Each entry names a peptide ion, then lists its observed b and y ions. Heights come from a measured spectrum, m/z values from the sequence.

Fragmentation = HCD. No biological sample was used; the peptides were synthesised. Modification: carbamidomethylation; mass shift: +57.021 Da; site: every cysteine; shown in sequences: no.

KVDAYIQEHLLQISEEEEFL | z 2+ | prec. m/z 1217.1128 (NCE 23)
228.171 1 b2
279.170 4 y2
343.198 12 b3
408.213 2 y3
414.235 2 b4
537.255 3 y4
577.298 5 b5
666.298 5 y5
690.382 10 b6
719.888 2 b12++
776.430 5 b13++
795.341 4 y6
818.441 5 b7
819.946 2 b14++
882.373 16 y7
884.467 5 b15++
947.483 7 b8
948.989 17 b16++
995.457 8 y8
1013.510 31 b17++
1078.031 93 b18++
1084.542 6 b9
1123.515 9 y9
1151.566 100 b19++
1197.626 10 b10
1236.599 3 y10
1310.710 9 b11
1438.769 2 b12

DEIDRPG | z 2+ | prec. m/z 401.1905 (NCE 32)
173.092 23 y2
245.077 26 b2
329.193 36 y3
444.220 75 y4
557.304 100 y5
629.289 1 b5
686.347 3 y6

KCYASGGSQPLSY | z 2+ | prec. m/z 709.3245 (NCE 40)
182.081 100 y1
269.113 83 y2
289.133 16 b2
334.147 3 b6++
362.658 7 b7++
382.197 5 y3
406.174 8 b8++
452.196 16 b3
470.203 8 b9++
479.250 22 y4
518.729 3 b10++
523.233 25 b4
610.265 17 b5
667.287 11 b6
724.308 31 b7
811.340 19 b8
939.399 50 b9

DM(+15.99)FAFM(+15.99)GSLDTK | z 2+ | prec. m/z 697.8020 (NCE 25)
147.113 11 y1
248.160 25 y2
263.070 100 b2
363.187 17 y3
410.138 58 b3
457.718 4 y8++
476.271 9 y4
481.175 43 b4
563.304 6 y5
566.771 19 y10++
620.325 45 y6
628.244 13 b5
640.289 8 y11++
767.360 45 y7
775.279 11 b6
832.300 1 b7
914.429 98 y8
919.332 4 b8
985.466 71 y9
1032.417 3 b9
1132.534 89 y10
1147.443 6 b10

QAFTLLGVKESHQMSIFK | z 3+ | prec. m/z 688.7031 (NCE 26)
147.113 20 y1
200.103 27 b2
294.181 18 y2
347.171 14 b3
445.731 2 y7++
489.247 14 y8++
494.297 2 y4
553.769 2 y9++
617.816 16 y10++
625.338 9 y5
656.356 9 b12++
667.350 16 y11++
695.861 93 y12++
752.403 84 y13++
753.396 34 y6
808.945 39 y14++
829.422 2 b15++
859.469 50 y15++
890.455 9 y7
933.003 100 y16++
959.498 5 b17++
968.522 20 y17++
977.487 11 y8
1106.530 7 y9
1234.625 7 y10

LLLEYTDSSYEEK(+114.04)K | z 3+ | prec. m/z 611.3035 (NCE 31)
147.113 42 y1
227.175 100 b2
340.259 12 b3
389.251 38 y2
405.703 14 y5++
469.302 11 b4
518.293 47 y3
647.336 65 y4
682.304 36 y10++
746.826 18 y11++
803.368 34 y12++
810.399 64 y5
848.440 12 b7
897.431 38 y6
984.463 40 y7
1099.490 44 y8
1200.538 32 y9
1363.601 24 y10

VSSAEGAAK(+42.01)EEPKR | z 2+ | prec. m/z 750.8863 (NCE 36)
175.119 27 y1
187.108 14 b2
274.140 5 b3
400.267 34 y3
514.280 4 y9++
529.309 20 y4
614.320 5 y11++
658.352 21 y5
828.457 33 y6
899.495 56 y7
970.532 16 y8
1027.553 100 y9
1156.596 41 y10
1227.633 17 y11
1314.665 17 y12
1401.697 4 y13

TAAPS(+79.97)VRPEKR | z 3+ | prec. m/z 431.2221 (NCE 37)
173.092 100 b2
175.119 88 y1
244.129 10 b3
265.158 4 y4++
303.214 95 y2
343.209 8 y5++
392.743 25 y6++
432.257 8 y3
529.309 47 y4
784.479 2 y6